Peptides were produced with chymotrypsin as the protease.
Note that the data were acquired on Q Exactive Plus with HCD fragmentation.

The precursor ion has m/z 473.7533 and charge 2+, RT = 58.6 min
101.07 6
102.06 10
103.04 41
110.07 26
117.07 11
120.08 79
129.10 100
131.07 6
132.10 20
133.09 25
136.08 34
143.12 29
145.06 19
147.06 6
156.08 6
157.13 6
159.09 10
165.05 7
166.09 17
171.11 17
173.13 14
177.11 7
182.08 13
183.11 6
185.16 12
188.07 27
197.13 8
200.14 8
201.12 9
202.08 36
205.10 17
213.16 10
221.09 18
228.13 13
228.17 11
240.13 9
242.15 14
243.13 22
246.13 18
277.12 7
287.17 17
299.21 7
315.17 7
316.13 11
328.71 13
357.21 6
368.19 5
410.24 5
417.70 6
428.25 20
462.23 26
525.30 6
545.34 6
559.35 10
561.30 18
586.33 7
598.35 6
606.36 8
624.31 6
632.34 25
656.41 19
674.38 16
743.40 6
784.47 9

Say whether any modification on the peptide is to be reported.
The answer is no.

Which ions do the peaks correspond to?
205.10: y_1; 462.23: y_3; 561.30: y_4; 632.34: y_5; 145.06: b_2; 202.08: b_3; 315.17: b_4; 316.13: y_2-18; 368.19: b_5-18; 117.07: a_2; 287.17: a_4; 102.06: imm E; 159.09: imm W

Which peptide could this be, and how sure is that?
1) SGGLAVKEW, almost certain, 99%

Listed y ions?
y1, y3, y4 and y5.

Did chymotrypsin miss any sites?
1; cleavage was missed after L4.

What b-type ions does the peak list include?
b2, b3 and b4.